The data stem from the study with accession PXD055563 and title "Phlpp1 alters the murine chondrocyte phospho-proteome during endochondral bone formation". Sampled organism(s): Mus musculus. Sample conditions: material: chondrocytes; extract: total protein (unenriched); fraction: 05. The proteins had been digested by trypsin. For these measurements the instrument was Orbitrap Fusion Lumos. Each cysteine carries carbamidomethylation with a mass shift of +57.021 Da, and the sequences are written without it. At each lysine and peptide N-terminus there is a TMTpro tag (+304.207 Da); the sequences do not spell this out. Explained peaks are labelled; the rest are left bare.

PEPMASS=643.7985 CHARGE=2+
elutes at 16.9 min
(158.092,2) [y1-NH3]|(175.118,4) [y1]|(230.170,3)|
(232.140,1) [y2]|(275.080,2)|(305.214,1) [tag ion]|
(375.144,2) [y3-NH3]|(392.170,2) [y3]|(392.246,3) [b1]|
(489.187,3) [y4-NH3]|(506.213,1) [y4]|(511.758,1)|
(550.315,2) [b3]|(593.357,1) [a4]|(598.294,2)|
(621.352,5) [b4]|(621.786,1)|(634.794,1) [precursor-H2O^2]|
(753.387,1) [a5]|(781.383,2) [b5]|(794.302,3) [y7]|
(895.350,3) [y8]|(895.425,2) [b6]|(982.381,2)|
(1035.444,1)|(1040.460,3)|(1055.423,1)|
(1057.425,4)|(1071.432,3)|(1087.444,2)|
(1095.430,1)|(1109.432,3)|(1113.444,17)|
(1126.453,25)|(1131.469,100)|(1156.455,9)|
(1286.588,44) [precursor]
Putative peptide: STGACNCGR (confidence 90%)
Modifications: only the fixed ones
Mass error: -0.3 ppm
From protein: Nonsense-mediated mRNA decay factor SMG8 (Smg8, Q8VE18)
Position in protein: 607-615
Order not shown by the fragments: none